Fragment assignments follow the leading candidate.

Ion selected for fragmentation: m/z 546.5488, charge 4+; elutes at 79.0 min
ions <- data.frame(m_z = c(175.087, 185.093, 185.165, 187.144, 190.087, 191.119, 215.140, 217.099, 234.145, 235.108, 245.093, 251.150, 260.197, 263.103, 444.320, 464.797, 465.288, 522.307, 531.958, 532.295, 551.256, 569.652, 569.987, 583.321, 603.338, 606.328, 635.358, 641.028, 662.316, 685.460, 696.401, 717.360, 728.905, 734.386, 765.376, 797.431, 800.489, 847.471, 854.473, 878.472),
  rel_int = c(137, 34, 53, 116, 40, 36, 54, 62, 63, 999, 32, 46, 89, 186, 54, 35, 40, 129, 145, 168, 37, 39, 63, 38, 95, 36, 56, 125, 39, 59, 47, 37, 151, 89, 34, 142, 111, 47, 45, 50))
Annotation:
mz,ion
260.20,y2 +LK
187.14,y3++ +L
444.32,y4 +A
685.46,y6 +LQ
800.49,y7 +D
464.80,y8++ +K
522.31,y9++ +D
728.91,y13++
797.43,y14++ +H
531.96,y14+++
569.65,y15+++ +L
603.34,y16+++ +T
641.03,y17+++ +L
263.10,b2 +DF
245.09,b2-H2O
235.11,a2
215.14,int. LT
251.15,int. LH
532.30,y14+++ iso1
569.99,y15+++ iso1
Likeliest peptide: DFLTLHGLQDDKDLQALLK
Est. probability: 99%
Theoretical neutral mass: 2182.1634 Da
Explained intensity: 74%
Bonds covered: 12 of 18
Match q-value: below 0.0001
From protein: 1-phosphatidylinositol 4,5-bisphosphate phosphodiesterase delta-1 (PLCD1, P10895)
Residues: 6-24
Species: Bos taurus
Precursor neutral mass: 2182.166 Da

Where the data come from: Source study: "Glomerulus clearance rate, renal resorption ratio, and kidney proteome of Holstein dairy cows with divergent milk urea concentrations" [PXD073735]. Sampled organism(s): Bos taurus. Sample details: strain: German Holstein; material: kidney cortex and medulla; medium: total mixed ration, 15% crude protein. Protein cleavage by trypsin. Which instrument? Q Exactive HF.